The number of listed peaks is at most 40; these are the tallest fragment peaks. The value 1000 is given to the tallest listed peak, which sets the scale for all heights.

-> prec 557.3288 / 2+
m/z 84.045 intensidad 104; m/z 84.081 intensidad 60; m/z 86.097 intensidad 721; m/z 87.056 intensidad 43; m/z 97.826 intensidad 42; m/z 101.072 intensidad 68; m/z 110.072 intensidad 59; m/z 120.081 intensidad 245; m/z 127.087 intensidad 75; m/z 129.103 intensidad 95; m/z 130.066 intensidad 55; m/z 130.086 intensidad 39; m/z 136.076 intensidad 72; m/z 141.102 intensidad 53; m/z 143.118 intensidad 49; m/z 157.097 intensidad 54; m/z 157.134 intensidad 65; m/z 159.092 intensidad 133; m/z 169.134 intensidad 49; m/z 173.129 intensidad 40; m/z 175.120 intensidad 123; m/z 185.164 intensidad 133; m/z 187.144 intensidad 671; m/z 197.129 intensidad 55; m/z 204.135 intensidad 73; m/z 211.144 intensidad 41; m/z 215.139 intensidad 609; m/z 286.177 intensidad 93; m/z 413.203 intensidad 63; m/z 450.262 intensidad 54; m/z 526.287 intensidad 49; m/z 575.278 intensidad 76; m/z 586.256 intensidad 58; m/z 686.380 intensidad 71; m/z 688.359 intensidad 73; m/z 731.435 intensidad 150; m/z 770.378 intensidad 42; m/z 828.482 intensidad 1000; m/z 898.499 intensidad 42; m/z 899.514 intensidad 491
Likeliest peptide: TLAPSLDLVGK - probable
Mods: none | Elemental formula: C50H88N12O16 | Precursor error: -1.0 ppm | Intensity explained: 70% | Bonds covered: 4 of 10 | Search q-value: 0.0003 | Organism: Pseudomonas aeruginosa | Observed mass: 1112.643 Da | Order taken from the database: T1-L2, S5-V9, G10-K11
What each peak is:
  84.08 imm K-17
  86.10 imm L/I
  129.10 y1-18
  130.09 y1-17
  157.10 internal VG
  187.14 a2
  197.13 b2-18
  204.14 y2
  215.14 b2
  286.18 b3
  413.20 internal PSLD
  450.26 y9^2+
  526.29 internal PSLDL
  731.44 y7
  828.48 y8
  899.51 y9

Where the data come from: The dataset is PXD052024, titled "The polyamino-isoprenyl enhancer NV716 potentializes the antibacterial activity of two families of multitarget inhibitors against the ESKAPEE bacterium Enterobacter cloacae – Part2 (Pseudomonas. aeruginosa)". This sample is of Pseudomonas aeruginosa BWHPSA046 origin. Conditions of this sample: strain: PAO1; material: total cell lysate; extract: streptavidin enrichment of desthiobiotin-clicked proteins. The enzyme used for digestion was trypsin. Analysis was carried out on Q Exactive Plus. Multiply charged fragments may be listed at their singly charged m/z, since the data were charge-deconvoluted.